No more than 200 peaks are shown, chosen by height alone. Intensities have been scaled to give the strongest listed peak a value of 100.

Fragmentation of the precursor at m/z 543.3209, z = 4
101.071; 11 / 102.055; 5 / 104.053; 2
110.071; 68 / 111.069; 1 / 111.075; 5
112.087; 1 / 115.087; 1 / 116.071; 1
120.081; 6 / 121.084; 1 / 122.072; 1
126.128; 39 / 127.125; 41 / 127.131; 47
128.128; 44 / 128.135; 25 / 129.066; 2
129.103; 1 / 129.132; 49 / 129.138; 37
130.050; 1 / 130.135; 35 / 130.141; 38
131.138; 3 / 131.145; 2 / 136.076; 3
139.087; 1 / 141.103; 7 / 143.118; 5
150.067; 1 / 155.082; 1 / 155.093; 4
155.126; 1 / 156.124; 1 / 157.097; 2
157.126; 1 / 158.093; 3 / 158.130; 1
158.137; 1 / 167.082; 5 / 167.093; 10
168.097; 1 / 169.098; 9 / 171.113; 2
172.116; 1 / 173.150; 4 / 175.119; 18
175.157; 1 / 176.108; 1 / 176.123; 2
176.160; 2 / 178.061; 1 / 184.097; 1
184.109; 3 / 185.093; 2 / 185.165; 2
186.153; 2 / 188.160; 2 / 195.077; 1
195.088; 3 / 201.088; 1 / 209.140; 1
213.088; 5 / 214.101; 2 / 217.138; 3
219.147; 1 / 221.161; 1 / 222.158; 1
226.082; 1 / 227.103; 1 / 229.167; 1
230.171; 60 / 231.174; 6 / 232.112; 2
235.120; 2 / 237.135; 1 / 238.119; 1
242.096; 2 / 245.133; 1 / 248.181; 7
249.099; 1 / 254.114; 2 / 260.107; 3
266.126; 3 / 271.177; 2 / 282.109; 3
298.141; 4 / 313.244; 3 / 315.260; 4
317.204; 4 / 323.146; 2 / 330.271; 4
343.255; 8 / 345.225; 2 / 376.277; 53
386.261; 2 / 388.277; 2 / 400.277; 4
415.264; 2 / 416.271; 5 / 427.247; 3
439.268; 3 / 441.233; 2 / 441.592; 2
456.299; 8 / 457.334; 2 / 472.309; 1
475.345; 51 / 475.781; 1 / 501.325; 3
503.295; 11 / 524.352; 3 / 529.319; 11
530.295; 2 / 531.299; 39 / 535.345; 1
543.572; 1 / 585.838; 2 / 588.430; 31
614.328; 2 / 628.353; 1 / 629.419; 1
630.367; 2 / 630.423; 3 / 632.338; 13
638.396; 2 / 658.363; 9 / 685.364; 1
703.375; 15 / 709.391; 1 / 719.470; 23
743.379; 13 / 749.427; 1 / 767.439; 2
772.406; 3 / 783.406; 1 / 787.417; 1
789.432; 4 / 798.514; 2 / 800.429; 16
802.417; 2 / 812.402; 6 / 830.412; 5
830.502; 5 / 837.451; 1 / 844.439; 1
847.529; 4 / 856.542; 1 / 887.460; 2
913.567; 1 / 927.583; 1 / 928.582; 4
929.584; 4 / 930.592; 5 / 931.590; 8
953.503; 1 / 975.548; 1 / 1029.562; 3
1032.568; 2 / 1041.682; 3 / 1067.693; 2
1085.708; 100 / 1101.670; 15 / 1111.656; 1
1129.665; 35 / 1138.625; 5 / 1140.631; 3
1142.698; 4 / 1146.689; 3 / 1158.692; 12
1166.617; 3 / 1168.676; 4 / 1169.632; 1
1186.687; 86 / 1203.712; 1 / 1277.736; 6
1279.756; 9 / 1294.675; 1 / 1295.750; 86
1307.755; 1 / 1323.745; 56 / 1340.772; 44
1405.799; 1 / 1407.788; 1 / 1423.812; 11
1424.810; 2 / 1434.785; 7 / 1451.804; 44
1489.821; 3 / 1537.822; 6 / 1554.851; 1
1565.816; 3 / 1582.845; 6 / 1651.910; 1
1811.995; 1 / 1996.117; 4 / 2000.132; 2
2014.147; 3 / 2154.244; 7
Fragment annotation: 376.28 -> y(1)+ +K[TMT6plex], 475.35 -> y(2)+ +V, 588.43 -> y(3)+ +L, 719.47 -> y(4)+ +M, 847.53 -> y(5)+ +Q, 343.26 -> b(1)+ +[TMT6plex]-L, 400.28 -> b(2)+ +G, 529.32 -> b(3)+ +E, 658.36 -> b(4)+ +E, 772.41 -> b(5)+ +N, 1129.67 -> b(6)+ +K[TMT6plex], 1186.69 -> b(7)+ +G, 1323.75 -> b(8)+ +H, 1451.80 -> b(9)+ +Q, 1582.85 -> b(10)+ +M, 457.33 -> y(2)-H2O+, 830.50 -> y(5)-NH3+, 1111.66 -> b(6)-H2O+, 1168.68 -> b(7)-H2O+, 1434.79 -> b(9)-NH3+, 1565.82 -> b(10)-NH3+, 783.41 -> b(10)-NH3++, 315.26 -> a(1)+, 501.33 -> a(3)+, 630.37 -> a(4)+, 1101.67 -> a(6)+, 1158.69 -> a(7)+, 1295.75 -> a(8)+, 1423.81 -> a(9)+, 1554.85 -> a(10)+, 167.09 -> int(GH-CO), 195.09 -> int(GH), 217.14 -> int(ML-CO), 232.11 -> int(QM-CO), 245.13 -> int(ML), 260.11 -> int(QM), 266.13 -> int(HQ), 323.15 -> int(GHQ), 472.31 -> int(NK[TMT6plex]), 101.07 -> Imm-Q, 102.06 -> Imm-E, 104.05 -> Imm-M, 110.07 -> Imm-H, 230.17 -> intact tag, 126.13 -> reporter, 127.13 -> reporter, 127.13 -> reporter, 128.13 -> reporter, 128.14 -> reporter, 129.13 -> reporter, 129.14 -> reporter, 130.14 -> reporter, 130.14 -> reporter, 131.14 -> reporter, 131.15 -> reporter, 111.08 -> Imm-H isotope, 168.10 -> int(GH-CO) isotope, 231.17 -> intact tag isotope, 1424.81 -> a(9)+ isotope
Peptide: [TMT6plex]-LGEENK[TMT6plex]GHQMLVK[TMT6plex]
Confidence: near certain
Calculated mass: 2169.2548 Da; Share of listed intensity explained: 66%; Backbone bonds with an ion: 12 of 12; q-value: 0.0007; Stretches of unproven order: none

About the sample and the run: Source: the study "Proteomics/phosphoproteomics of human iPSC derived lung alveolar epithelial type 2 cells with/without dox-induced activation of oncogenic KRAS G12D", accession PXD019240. The biological material was derived from Homo sapiens. Experimental condition: strain: iPSC line with NKX2-1 GFP and SFTPC tdTomato reporters; material: iPSC-derived alveolar epithelial type 2 cells; genotype: doxycycline-inducible KRAS G12D in AAVS1; extract: whole proteome; tmt mix: doxycycline vs vehicle. The digestion used trypsin. MS used: Q Exactive HF-X. Fragment peaks have been charge-reduced to 1+ wherever their charge could be determined.